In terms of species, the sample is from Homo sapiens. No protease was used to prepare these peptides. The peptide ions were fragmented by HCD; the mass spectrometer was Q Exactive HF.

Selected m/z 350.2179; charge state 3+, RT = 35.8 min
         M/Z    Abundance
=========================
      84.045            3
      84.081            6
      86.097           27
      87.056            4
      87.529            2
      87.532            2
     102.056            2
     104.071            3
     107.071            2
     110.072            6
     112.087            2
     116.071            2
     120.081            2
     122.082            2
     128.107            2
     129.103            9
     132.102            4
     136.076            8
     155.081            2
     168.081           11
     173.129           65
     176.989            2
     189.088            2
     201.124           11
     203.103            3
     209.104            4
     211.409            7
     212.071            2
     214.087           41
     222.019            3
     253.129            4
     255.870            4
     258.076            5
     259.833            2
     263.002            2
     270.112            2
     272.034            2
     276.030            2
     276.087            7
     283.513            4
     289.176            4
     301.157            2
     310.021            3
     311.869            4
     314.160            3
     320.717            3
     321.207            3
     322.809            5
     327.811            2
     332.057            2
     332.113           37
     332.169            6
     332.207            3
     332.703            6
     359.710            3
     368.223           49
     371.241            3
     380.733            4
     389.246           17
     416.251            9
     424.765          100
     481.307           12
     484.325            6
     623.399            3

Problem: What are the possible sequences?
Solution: SLAHRPVRL
Probability: 99%

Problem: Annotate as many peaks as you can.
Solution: imm L/I (86.10), imm H (110.07), imm R-NH3 (112.09), y1 (132.10), a2 (173.13), b2 (201.12), int AH (209.10), y6 3+ (259.83), y7 3+ (283.51), y5 2+ (320.72), y8 3+ (321.21), y6-NH3 2+ (380.73), y6 2+ (389.25), y7-NH3 2+ (416.25), y7 2+ (424.77), y8 2+ (481.31), y4 (484.33), y5-NH3 (623.40)